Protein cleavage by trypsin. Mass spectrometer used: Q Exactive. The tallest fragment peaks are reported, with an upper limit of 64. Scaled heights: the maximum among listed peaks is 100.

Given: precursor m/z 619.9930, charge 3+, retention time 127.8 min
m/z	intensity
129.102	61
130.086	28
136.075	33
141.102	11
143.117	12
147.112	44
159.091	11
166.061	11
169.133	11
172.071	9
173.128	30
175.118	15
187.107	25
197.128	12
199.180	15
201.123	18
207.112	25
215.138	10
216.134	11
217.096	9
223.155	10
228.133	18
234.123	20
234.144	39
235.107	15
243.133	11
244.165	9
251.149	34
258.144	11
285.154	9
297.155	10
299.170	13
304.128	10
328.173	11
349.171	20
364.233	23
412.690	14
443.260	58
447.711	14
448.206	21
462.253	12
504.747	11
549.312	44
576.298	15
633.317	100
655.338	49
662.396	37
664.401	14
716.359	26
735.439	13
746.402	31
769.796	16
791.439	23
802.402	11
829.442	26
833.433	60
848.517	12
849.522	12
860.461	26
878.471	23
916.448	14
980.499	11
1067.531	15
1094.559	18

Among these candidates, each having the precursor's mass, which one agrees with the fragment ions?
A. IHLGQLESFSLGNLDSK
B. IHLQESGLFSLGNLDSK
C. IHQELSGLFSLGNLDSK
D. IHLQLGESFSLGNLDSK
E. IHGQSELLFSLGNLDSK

Option A. Looking at matched b and y ions, we get 17 for A, 12 for B, 11 for C, 15 for D and 11 for E.

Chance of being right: 99%
Assigned peaks: 129.102: y1-H2O | 130.086: y1-NH3 | 147.112: y1 | 172.071: GN internal | 173.128: SL-CO internal | 201.123: SL internal | 207.112: SF-CO internal | 215.138: LE-CO internal | 216.134: y2-H2O | 217.096: SF-H2O internal | 223.155: a2 | 228.133: NL internal | 234.144: y2 | 235.107: SF internal | 243.133: LE internal | 251.149: b2 | 258.144: SLG internal | 285.154: LGN internal | 299.170: LGQ internal | 349.171: y3 | 364.233: b3 | 462.253: y4 | 549.312: b5 | 576.298: y5 | 633.317: y6 | 655.338: y12 2+ | 662.396: b6 | 746.402: y7 | 791.439: b7 | 833.433: y8 | 860.461: b8-H2O | 878.471: b8 | 980.499: y9 | 1067.531: y10 | 1094.559: b10-H2O